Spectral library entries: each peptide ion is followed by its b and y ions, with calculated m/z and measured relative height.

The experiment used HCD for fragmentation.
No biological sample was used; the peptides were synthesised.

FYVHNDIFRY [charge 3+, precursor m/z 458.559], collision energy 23
182.081=0.01 y1
243.129=0.01 y3²⁺
274.137=0.02 b4²⁺
299.671=0.01 y4²⁺
311.139=0.12 b2
331.158=0.02 b5²⁺
338.182=0.02 y2
388.672=0.13 b6²⁺
410.207=0.01 b3
414.206=0.01 y6²⁺
445.214=0.02 b7²⁺
482.735=0.29 y7²⁺
485.251=0.30 y3
532.270=1.00 y8²⁺
547.266=0.02 b4
596.799=0.01 b9²⁺
598.335=0.06 y4
613.801=0.68 y9²⁺
661.309=0.01 b5
713.362=0.03 y5
776.336=0.05 b6
827.405=0.08 y6
889.420=0.01 b7
964.464=0.02 y7

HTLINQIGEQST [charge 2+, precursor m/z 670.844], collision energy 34
120.066=0.28 y1
207.098=0.36 y2
239.114=0.58 b2
335.156=0.13 y3
352.198=0.32 b3
354.195=0.24 b6²⁺
410.737=0.06 b7²⁺
439.248=0.07 b8²⁺
464.199=0.01 y4
465.282=0.50 b4
521.220=0.02 y5
579.325=0.33 b5
611.315=0.02 b11²⁺
634.304=0.04 y6
707.383=1.00 b6
820.468=0.40 b7
876.406=0.01 y8
877.489=0.20 b8
989.490=0.06 y9
1006.532=0.25 b9
1134.590=0.09 b10

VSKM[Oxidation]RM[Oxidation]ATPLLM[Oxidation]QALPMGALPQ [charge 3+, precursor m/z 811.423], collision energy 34
147.076=0.25 y1
244.129=1.00 y2
357.213=0.03 y3
469.233=0.01 b8²⁺
574.302=0.01 b10²⁺
618.339=0.01 b5
630.844=0.02 b11²⁺
704.361=0.03 b12²⁺
713.365=0.01 y7
768.391=0.03 b13²⁺
803.909=0.06 b14²⁺
836.412=0.01 b7
860.451=0.04 b15²⁺
937.459=0.02 b8
1038.527=0.01 b19²⁺
1147.596=0.01 b10
1260.680=0.02 b11
1407.716=0.01 b12
1719.895=0.02 b15